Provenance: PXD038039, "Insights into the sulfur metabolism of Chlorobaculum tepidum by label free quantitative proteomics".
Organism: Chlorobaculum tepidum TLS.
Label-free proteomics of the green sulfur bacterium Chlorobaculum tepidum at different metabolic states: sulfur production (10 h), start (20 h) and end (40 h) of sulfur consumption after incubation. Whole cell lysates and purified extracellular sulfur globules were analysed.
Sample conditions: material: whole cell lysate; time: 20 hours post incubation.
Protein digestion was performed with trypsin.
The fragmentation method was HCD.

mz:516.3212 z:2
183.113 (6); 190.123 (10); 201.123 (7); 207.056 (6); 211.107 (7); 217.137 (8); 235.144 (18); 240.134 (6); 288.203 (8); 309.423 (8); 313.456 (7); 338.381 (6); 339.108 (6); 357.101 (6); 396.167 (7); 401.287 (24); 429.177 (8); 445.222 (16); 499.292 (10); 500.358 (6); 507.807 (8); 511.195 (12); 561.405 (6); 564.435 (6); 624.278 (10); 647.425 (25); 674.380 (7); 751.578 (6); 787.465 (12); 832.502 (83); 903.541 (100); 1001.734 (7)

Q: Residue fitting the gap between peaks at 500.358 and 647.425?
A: Here the gap is 147.067, a match for phenylalanine (F) with its residue mass of 147.068.

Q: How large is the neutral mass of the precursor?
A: 1030.628 Da, found by subtracting 1.00728 from the m/z and multiplying the difference by 2.

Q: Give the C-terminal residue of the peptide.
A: Arginine, written R.

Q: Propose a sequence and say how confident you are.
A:
* KAGQFVIIR (99%)

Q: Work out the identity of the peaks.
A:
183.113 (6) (b2-17); 190.123 (10) (n/a); 201.123 (7) (n/a); 207.056 (6) (n/a); 211.107 (7) (n/a); 217.137 (8) (n/a); 235.144 (18) (n/a); 240.134 (6) (b3-17); 288.203 (8) (y2); 309.423 (8) (n/a); 313.456 (7) (n/a); 338.381 (6) (n/a); 339.108 (6) (n/a); 357.101 (6) (n/a); 396.167 (7) (n/a); 401.287 (24) (y3); 429.177 (8) (n/a); 445.222 (16) (n/a); 499.292 (10) (n/a); 500.358 (6) (y4); 507.807 (8) (prec-17^2+); 511.195 (12) (n/a); 561.405 (6) (n/a); 564.435 (6) (n/a); 624.278 (10) (n/a); 647.425 (25) (y5); 674.380 (7) (n/a); 751.578 (6) (n/a); 787.465 (12) (n/a); 832.502 (83) (y7); 903.541 (100) (y8); 1001.734 (7) (n/a)

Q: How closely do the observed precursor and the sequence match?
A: Theoretical m/z = 516.3217, thus error = -0.9 ppm.

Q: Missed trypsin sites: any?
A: Uncut after K1; total 1.

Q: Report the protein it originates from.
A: Hydrogenase, putative (CT0474, Q8KF58), residues 29 to 37.

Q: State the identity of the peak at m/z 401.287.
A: The peak at m/z 401.287 belongs to y3, i.e. the last 3 residues (IIR), charge 1+.